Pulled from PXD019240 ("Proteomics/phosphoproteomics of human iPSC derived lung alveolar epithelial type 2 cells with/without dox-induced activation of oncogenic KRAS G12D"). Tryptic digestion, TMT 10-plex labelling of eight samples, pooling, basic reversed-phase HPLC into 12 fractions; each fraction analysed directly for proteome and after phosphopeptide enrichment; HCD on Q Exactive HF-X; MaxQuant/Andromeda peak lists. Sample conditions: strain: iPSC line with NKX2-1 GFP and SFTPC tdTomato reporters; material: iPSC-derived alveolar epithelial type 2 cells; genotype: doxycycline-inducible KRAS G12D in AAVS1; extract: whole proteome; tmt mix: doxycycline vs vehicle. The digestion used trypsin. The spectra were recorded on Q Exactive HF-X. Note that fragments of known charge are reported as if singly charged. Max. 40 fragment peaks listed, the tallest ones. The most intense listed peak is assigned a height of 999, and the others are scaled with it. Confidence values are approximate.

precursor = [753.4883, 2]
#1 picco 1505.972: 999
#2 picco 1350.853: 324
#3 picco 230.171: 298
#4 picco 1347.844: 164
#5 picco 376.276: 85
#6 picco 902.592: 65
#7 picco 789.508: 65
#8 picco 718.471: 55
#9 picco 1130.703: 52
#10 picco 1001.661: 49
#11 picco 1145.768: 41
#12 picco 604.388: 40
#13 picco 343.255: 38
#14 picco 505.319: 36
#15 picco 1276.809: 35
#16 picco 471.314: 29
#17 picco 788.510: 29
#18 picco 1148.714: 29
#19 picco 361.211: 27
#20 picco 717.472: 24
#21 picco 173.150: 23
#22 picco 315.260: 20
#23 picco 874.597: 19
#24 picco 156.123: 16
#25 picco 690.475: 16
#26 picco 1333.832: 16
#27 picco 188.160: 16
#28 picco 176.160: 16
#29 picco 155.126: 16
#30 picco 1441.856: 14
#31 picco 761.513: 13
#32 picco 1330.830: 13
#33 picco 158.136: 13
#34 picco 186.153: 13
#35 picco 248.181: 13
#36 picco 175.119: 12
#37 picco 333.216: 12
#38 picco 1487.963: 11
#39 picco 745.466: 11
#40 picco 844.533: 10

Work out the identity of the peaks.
[(230.171, "whole tag"), (333.216, "a1"), (361.211, "b1"), (376.276, "y1"), (505.319, "y2"), (604.388, "y3"), (690.475, "a2"), (717.472, "y4"), (718.471, "b2"), (761.513, "a3"), (788.510, "y5"), (789.508, "b3"), (874.597, "a4"), (902.592, "b4"), (1001.661, "b5"), (1130.703, "b6"), (1145.768, "y6"), (1505.972, "precursor")]

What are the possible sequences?
[TMT6plex]-MK[TMT6plex]AIVEK[TMT6plex]
How sure: 99%
Close rivals: -

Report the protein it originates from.
X-ray repair cross-complementing protein 6 (XRCC6, P12956), residues 462 to 468.

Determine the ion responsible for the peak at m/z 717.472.
m/z 717.472 is y4: the last 4 residues (IVEK), charge 1+.

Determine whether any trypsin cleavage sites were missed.
1 skipped, after K2.

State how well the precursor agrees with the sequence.
The mass error is +0.1 ppm, as the calculated m/z is 753.4883.